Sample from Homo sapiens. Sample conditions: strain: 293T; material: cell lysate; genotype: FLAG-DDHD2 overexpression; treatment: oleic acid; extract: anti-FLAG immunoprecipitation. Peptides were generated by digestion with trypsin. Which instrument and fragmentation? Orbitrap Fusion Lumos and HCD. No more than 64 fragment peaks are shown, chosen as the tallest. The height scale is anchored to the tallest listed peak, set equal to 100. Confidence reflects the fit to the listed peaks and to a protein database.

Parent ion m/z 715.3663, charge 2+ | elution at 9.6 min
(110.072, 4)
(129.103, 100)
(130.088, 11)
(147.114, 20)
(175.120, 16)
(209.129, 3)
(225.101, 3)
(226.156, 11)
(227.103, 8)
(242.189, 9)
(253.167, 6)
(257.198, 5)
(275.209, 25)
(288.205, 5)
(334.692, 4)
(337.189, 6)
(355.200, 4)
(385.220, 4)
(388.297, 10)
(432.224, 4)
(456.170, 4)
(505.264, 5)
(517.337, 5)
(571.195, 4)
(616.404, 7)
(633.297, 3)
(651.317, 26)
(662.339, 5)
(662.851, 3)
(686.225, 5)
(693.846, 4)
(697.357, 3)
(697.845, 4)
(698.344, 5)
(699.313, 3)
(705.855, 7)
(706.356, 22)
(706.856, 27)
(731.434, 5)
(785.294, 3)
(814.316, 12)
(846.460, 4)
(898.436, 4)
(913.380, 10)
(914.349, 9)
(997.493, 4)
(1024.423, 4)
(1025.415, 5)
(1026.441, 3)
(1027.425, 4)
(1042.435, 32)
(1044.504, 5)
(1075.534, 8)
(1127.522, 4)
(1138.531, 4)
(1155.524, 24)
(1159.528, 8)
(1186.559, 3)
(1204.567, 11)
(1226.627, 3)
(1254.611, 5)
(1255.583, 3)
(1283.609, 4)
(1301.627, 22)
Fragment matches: {"129.10": "y(1)-H2O", "130.09": "y(1)-NH3", "147.11": "y(1)", "209.13": "b(2)-NH3", "226.16": "b(2)", "227.10": "int PE", "242.19": "int IK", "257.20": "y(2)-H2O", "275.21": "y(2)", "337.19": "b(3)-H2O", "355.20": "b(3)", "388.30": "y(3)", "517.34": "y(4)", "616.40": "y(5)", "651.32": "y(11) 2+", "686.23": "int PENDDD", "706.36": "prec-H2O 2+", "706.86": "prec-NH3 2+", "731.43": "y(6)", "814.32": "b(7)", "846.46": "y(7)", "1024.42": "b(9)-H2O", "1025.42": "b(9)-NH3", "1042.44": "b(9)", "1075.53": "y(9)", "1127.52": "a(10)", "1155.52": "b(10)", "1186.56": "y(10)-H2O", "1204.57": "y(10)", "1283.61": "b(11)", "1301.63": "y(11)"}
Sequence: KPENDDDVEIKK [almost certain, 99%]
Mods: none
Molecular formula: C60H100N16O24
Precursor mass error: +5.9 ppm
Bond coverage: 10 of 11
Taxon: Homo sapiens
Order taken from the database: N4-D5